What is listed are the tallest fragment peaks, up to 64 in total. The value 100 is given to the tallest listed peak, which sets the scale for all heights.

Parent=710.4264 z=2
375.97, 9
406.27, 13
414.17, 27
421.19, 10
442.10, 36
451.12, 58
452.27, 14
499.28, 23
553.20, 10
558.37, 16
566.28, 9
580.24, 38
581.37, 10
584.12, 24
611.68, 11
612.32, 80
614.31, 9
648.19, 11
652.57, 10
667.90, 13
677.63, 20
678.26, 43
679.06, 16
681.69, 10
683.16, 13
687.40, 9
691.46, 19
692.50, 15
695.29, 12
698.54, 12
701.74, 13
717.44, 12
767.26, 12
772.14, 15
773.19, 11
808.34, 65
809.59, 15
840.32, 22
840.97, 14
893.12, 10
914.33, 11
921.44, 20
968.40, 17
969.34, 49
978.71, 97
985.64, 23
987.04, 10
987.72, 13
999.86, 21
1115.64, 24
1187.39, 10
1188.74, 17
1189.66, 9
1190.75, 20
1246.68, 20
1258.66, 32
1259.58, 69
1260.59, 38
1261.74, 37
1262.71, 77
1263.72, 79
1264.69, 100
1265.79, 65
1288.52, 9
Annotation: 451.12 is y1 +K[+304.2054] | 580.24 is y2 +E | 808.34 is y4 +VE | 921.44 is y5 +I | 978.71 is y6 +G | 442.10 is b1 +[+304.2054]-H | 499.28 is b2 +G | 612.32 is b3 +I | 840.32 is b5 +VE | 969.34 is b6 +E | 414.17 is a1 | 584.12 is a3 | 452.27 is y1 isotope | 581.37 is y2 isotope
Shortlist: {"[+304.2054]-HGIVEEK[+304.2054]": "high, 90%"}
Modified residues: an iTRAQ 8-plex tag on the N-terminus and an iTRAQ 8-plex tag on K7
Elemental formula: C49[13C]14H106N16[15N]2O18
Mass error: +2.8 ppm
Explained intensity: 34%
Cleavages seen: 5 of 6
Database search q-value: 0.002
Residues whose order the peaks leave open: V4-E5

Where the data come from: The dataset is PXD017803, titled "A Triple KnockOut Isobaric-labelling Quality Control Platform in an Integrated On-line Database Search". This one is from Saccharomyces cerevisiae. Proteolysis was carried out with trypsin. Fragment ions were generated by CID. Expect fragment mass errors of up to 0.5 m/z.